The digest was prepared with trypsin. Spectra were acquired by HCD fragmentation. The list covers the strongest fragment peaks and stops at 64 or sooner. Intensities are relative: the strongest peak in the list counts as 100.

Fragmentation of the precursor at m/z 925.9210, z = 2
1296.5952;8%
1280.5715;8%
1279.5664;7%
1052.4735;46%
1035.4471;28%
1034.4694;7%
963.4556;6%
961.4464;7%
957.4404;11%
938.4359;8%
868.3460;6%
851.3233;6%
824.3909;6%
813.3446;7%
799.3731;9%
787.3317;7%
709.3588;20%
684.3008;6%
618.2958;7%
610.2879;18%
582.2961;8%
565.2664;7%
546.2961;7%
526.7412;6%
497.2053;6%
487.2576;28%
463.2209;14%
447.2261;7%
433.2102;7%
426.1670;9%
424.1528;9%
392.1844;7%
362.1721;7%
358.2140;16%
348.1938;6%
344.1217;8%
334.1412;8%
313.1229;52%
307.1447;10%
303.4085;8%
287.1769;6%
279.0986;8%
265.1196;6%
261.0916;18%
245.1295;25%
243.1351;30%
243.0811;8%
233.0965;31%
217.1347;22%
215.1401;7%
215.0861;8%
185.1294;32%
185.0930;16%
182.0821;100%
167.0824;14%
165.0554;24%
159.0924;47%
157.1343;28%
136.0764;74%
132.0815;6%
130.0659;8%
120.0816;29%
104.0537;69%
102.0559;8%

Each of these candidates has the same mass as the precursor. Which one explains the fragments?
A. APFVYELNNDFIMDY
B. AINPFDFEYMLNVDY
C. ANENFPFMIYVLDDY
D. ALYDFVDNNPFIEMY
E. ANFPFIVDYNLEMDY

D - ALYDFVDNNPFIEMY. Ion types: b and y; matched: 1 for A, 2 for B, 1 for C, 12 for D and 1 for E.

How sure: 0.99
Peak annotations: 182.0821 is y(1); 313.1229 is y(2); 799.3731 is y(6); 185.1294 is b(2); 348.1938 is b(3); 463.2209 is b(4); 610.2879 is b(5); 709.3588 is b(6); 824.3909 is b(7); 938.4359 is b(8); 1052.4735 is b(9); 1296.5952 is b(11); 424.1528 is y(3)-H2O; 1034.4694 is b(9)-H2O; 1035.4471 is b(9)-NH3; 1279.5664 is b(11)-NH3; 157.1343 is a(2); 582.2961 is a(5); 215.1401 is internal IE-CO; 217.1347 is internal PF-CO; 233.0965 is internal EM-CO; 243.0811 is internal EM-H2O; 243.1351 is internal IE; 245.1295 is internal PF; 261.0916 is internal EM; 279.0986 is internal YD; 344.1217 is internal DNN; 358.2140 is internal PFI; 362.1721 is internal DFV; 392.1844 is internal LYD; 426.1670 is internal YDF; 487.2576 is internal PFIE; 618.2958 is internal PFIEM; 102.0559 is E immonium; 104.0537 is M immonium; 120.0816 is F immonium; 136.0764 is Y immonium; 1280.5715 is b(11)-NH3 iso1